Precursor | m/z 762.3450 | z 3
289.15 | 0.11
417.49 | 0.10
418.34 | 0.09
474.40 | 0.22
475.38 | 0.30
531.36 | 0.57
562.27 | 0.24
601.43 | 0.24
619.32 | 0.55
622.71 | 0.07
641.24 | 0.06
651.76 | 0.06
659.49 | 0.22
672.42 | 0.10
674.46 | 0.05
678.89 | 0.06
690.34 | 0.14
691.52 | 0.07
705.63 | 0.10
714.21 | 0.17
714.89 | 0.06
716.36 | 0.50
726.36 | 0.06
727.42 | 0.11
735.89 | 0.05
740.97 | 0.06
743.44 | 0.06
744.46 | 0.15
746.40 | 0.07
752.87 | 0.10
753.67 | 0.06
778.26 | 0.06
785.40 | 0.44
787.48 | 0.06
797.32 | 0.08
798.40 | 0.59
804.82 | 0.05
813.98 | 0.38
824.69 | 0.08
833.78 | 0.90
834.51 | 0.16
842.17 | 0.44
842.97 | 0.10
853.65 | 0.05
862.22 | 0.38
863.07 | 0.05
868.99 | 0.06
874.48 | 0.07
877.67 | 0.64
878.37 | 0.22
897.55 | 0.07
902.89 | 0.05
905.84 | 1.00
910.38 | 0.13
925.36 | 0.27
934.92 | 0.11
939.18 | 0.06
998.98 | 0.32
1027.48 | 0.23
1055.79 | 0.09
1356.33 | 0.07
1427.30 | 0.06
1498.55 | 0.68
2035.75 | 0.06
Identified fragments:
| m/z | ion |
|---|---|
| 289.15 | y3 +GGR |
| 475.38 | y5 +GE |
| 562.27 | y6 +S |
| 619.32 | y7 +G |
| 690.34 | y8 +A |
| 834.51 | y21++ |
| 925.36 | b10 |
| 727.42 | b18++ |
| 798.40 | b20++ +AA |
| 833.78 | b21++ +A |
| 862.22 | b22++ +G |
| 905.84 | b23++ +S |
| 998.98 | b25++ +GE |
| 1055.79 | b27++ +GG |
| 743.44 | y9-H2O |
| 910.38 | y23-H2O++ |
| 939.18 | y24-H2O++ |
| 853.65 | b22-H2O++ |
| 744.46 | b9-H2O or y9-NH3 |
| 1027.48 | b26++ or y13-H2O |
| 691.52 | y8 isotope |
Sequence: GIGYGP(ox)GSGYGGGSGAAAAAAGSGEGGR
Probability: 35%
Alternative assignments: another sequence or form, 65%
Precursor neutral mass: 2284.013 Da

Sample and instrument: Sampled organism(s): Nephila pilipes. Sample conditions: material: dragline silk. The proteins were cleaved with trypsin. The instrument used was LTQ Orbitrap. Low-resolution MS/MS; allow 0.5 m/z on fragment masses.